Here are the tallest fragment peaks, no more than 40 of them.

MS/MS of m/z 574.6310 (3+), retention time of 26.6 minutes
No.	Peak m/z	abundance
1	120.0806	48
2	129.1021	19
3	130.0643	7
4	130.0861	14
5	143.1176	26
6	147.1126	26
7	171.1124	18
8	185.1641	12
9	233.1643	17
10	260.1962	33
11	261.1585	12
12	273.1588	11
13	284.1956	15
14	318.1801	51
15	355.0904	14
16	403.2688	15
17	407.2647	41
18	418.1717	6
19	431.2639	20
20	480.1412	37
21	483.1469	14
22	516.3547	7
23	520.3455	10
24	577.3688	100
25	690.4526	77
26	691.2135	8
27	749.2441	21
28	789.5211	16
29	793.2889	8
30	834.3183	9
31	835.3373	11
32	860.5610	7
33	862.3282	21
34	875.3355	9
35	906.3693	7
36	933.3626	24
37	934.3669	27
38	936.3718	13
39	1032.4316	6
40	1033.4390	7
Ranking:
#1 AVQQPDGLAVLGIFLK with an iron(III) ion in place of three protons (+52.911 Da); the site is not settled, 0.90
Observed mass: 1720.871 Da
Identified fragments: 147.1126 -> y1, 260.1962 -> y2, 407.2647 -> y3, 520.3455 -> y4, 577.3688 -> y5, 690.4526 -> y6, 789.5211 -> y7, 860.5610 -> y8, 171.1124 -> b2, 749.2441 -> b7, 862.3282 -> b8, 933.3626 -> b9, 1032.4316 -> b10, 129.1021 -> y1-H2O, 130.0861 -> y1-NH3, 143.1176 -> a2, 233.1643 -> IF-CO internal, 261.1585 -> IF internal, 284.1956 -> LAV internal, 318.1801 -> GIF internal, 431.2639 -> LGIF internal, 120.0806 -> imm F, 934.3669 -> b9 iso1, 1033.4390 -> b10 iso1

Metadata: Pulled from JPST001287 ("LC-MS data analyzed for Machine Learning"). The origin of the sample is Mus musculus. The proteins were cleaved with trypsin. Measurements were performed with Q Exactive as the instrument.